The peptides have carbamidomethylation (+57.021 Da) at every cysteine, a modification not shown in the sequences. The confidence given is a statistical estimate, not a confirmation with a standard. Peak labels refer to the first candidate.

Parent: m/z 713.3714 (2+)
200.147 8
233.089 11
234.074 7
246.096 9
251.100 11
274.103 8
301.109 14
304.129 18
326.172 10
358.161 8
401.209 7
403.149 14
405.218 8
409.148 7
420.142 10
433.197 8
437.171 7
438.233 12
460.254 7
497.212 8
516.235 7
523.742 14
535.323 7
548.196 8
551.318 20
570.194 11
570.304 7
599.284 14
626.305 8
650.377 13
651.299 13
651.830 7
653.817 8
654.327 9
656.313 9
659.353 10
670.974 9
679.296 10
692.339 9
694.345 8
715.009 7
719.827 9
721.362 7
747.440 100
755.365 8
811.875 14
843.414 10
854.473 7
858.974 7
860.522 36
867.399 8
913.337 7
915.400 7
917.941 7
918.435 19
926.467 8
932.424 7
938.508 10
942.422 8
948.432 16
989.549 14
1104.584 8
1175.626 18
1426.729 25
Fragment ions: 438.233 = y4, 551.318 = y5 +I, 650.377 = y6 +V, 747.440 = y7 +P, 860.522 = y8 +L, 989.549 = y9 +E, 1104.584 = y10 +D, 1175.626 = y11 +A, 251.100 = b2 +YS, 437.171 = b4 +AD, 679.296 = b6 +EL, 233.089 = b2-H2O, 304.129 = b3-H2O, 548.196 = b5-H2O, 651.299 = a6, 274.103 = SAD internal, 358.161 = DEL internal
Peptide matches:
* YSADELPVIGFSK (confidence 0.99)
Theoretical neutral mass: 1424.7187 Da
Bond coverage: 8 of 12
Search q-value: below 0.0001
Residues whose order the peaks leave open: Y1-S2, G10-K13

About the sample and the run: Organism(s): Flavobacterium johnsoniae. Experimental condition: medium: CYE medium. Protease: trypsin. Spectra were acquired on timsTOF Pro.